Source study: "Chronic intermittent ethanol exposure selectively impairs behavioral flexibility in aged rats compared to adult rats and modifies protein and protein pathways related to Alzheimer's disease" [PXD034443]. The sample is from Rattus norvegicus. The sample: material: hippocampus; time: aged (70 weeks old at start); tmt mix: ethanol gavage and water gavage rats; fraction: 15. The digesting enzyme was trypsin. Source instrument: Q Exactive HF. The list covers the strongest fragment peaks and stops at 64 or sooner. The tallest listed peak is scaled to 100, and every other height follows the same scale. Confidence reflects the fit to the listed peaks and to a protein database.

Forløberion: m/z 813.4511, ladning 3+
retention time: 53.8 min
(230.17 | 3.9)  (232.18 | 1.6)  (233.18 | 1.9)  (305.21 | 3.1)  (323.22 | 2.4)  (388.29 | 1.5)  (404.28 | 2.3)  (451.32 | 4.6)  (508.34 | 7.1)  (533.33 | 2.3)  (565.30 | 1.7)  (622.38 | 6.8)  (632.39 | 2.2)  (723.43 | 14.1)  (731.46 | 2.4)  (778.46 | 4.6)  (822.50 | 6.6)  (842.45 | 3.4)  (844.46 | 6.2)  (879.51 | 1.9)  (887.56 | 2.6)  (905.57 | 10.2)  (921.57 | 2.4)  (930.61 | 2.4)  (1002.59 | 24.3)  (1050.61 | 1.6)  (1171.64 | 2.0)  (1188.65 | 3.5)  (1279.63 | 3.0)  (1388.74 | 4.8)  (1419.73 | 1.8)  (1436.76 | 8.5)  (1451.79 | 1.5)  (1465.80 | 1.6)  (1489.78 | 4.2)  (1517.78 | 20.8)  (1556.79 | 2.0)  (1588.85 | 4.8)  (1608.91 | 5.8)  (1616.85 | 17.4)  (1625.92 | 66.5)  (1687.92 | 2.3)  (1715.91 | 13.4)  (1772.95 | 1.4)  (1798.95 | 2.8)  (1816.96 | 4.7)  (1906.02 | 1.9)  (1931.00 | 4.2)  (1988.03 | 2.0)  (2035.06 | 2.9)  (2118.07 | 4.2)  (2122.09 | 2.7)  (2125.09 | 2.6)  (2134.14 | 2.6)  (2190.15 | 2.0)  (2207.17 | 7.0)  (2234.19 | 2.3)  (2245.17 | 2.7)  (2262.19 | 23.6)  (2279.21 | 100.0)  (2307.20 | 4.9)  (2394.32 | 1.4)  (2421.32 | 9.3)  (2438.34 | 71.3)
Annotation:
p 2438.34
b6 1002.59
b11 1517.78
b12 1616.85
y4 723.43
b13 1715.91
y11 1436.76
y2 508.34
y3 622.38
y5 822.50
a12 1588.85
b10 1388.74
b14 1816.96
y1 451.32
a11 1489.78
b15 1931.00
b8 1188.65
intact tag 305.21
y16 2035.06
b14-18 1798.95
b5 887.56
b4 731.46
y6 921.57
b2 533.33
a13 1687.92
b1 404.28
b3 632.39
b8-17 1171.64
b16 1988.03
y15 1906.02
y11-17 1419.73
y7 1050.61
Likeliest peptide: (tmtpro)-VEVVRDGEAEEVVTNGK(tmtpro) (prob. 0.99)
Chemical formula: C92[13C]14H178N24[15N]4O36
Mass error: +0.2 ppm
Bonds covered: 14 of 16
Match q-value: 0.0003
Protein match: Protein-arginine deiminase type-2 (Padi2, P20717)
Measured neutral mass: 2437.331 Da